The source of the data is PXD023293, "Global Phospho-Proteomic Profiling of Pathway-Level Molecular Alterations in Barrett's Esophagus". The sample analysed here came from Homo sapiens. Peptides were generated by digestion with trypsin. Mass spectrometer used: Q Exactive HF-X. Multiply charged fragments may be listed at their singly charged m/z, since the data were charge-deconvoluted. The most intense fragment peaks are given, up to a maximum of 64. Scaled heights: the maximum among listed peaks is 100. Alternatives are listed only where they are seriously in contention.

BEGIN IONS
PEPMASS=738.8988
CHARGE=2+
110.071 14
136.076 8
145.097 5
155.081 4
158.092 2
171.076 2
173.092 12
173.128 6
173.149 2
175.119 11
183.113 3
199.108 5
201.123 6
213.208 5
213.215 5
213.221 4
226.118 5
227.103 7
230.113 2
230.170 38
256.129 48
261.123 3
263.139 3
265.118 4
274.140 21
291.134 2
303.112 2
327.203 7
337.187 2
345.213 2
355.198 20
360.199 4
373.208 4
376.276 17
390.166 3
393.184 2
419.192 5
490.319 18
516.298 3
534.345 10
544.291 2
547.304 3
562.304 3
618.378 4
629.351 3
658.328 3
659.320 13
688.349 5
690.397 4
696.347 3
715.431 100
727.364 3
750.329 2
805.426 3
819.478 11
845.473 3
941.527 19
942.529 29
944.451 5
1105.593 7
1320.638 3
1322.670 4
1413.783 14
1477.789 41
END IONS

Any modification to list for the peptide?
Yes. On the peptide: a TMT 6/10/11-plex tag on K11.

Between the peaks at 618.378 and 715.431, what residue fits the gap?
Difference 97.053, in line with proline (P) (residue mass 97.053).

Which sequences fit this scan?
TATVYPEPQNK(tmt) [0.99]

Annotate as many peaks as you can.
* 376.276 = y1
* 490.319 = y2
* 618.378 = y3
* 715.431 = y4
* 941.527 = y6
* 173.092 = b2
* 274.140 = b3
* 373.208 = b4
* 155.081 = b2-H2O
* 256.129 = b3-H2O
* 355.198 = b4-H2O
* 145.097 = a2
* 345.213 = a4
* 173.128 = internal TV-CO
* 183.113 = internal TV-H2O
* 199.108 = internal PE-CO
* 201.123 = internal TV
* 226.118 = internal PQ
* 227.103 = internal PE
* 261.123 = internal YP
* 263.139 = internal VY
* 390.166 = internal YPE
* 136.076 = immonium Y
* 230.170 = cleaved tag

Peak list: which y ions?
y1, y2, y3, y4 and y6.

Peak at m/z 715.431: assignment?
Ion y4 is the peak at m/z 715.431: the last 4 residues (PQNK), charge 1+.